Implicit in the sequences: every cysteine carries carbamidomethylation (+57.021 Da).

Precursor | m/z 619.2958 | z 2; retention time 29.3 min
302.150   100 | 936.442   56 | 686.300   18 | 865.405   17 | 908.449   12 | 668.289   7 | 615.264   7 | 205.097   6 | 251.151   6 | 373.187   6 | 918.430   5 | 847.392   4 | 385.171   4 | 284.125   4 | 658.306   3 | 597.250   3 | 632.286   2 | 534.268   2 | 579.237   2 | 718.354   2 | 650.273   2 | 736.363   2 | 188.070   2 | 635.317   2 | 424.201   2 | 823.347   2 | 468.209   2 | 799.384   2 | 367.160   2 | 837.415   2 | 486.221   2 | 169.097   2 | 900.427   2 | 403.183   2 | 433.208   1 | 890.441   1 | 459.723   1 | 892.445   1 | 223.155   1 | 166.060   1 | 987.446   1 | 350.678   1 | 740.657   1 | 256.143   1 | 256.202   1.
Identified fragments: y1 +W = 205.10; y2 +P = 302.15; y3 +A = 373.19; y9 = 987.45; b2 +LH = 251.15; b5 +PGE = 534.27; b6 +T = 635.32; b7 +T = 736.36; b8 +E = 865.41; b8^2 = 433.21; b9 +A = 936.44; b7-18 = 718.35; b8-18 = 847.39; b8-18^2 = 424.20; b9-18 = 918.43; b9-18^2 = 459.72; a2 = 223.16; a8 = 837.42; a9 = 908.45; int AP = 169.10; int PGE = 284.13; int PGET = 385.17; int TTEA = 403.18; int PGETT = 486.22; int PGETTE = 615.26
Best candidate: LHPGETTEAPW, probability 0.99
Mods: none | Intensity explained: 81% | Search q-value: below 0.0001 | Source protein: Pyruvate dehydrogenase E1 component (aceE, A0A0D8FY29) | Position in protein: 854-864 | Species: Ferrimicrobium acidiphilum | Precursor neutral mass: 1236.577 Da | Cleavage: one end was not made by the enzyme | Order not fixed by the main ion series: L1-H2, P3-E5

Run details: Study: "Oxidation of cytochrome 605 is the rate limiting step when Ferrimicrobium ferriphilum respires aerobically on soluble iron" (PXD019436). Organism of origin: Ferrimicrobium acidiphilum DSM 19497. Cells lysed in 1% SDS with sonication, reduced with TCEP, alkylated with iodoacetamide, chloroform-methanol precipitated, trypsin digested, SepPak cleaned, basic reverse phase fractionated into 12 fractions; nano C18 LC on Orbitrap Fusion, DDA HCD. Recorded for this sample: strain: DSM 19497; material: cells. enzyme=trypsin. Setup: Orbitrap Fusion, HCD.